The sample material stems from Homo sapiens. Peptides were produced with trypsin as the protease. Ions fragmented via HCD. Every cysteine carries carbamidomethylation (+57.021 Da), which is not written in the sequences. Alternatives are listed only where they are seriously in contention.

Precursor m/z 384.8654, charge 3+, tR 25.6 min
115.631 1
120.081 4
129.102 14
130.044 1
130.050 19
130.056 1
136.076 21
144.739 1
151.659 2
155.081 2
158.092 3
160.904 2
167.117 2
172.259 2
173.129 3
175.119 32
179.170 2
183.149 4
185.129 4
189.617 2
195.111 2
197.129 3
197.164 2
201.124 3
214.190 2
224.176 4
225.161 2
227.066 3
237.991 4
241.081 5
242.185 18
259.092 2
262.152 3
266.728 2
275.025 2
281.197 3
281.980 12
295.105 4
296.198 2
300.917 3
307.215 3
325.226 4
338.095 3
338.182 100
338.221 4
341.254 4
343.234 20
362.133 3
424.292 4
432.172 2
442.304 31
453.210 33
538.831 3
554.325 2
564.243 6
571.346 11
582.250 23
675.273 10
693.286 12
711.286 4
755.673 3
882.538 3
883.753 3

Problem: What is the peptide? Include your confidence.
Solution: KLTVEEN[+0.9840]YR
Probability: 99%

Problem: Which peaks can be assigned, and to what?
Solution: 136.08 = immonium Y | 158.09 = y1-NH3 | 173.13 = internal TV-CO | 175.12 = y1 | 201.12 = internal TV | 214.19 = a2 | 224.18 = b2-H2O | 225.16 = b2-NH3 | 241.08 = internal EE-H2O | 242.19 = b2 | 259.09 = internal EE | 325.23 = b3-H2O | 338.18 = y2 | 343.23 = b3 | 424.29 = b4-H2O | 442.30 = b4 | 453.21 = y3 | 554.33 = b5-NH3 | 564.24 = y4-H2O | 571.35 = b5 | 582.25 = y4 | 693.29 = y5-H2O | 711.29 = y5

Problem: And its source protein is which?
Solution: cTAGE family member 15 (CTAGE15, A4D2H0), residues 401 to 409 (other genes whose proteins hold it: 5).

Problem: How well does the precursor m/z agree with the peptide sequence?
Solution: From the calculated m/z, 384.8680, an error of -6.8 ppm follows.

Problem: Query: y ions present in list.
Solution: y1, y2, y3, y4 and y5.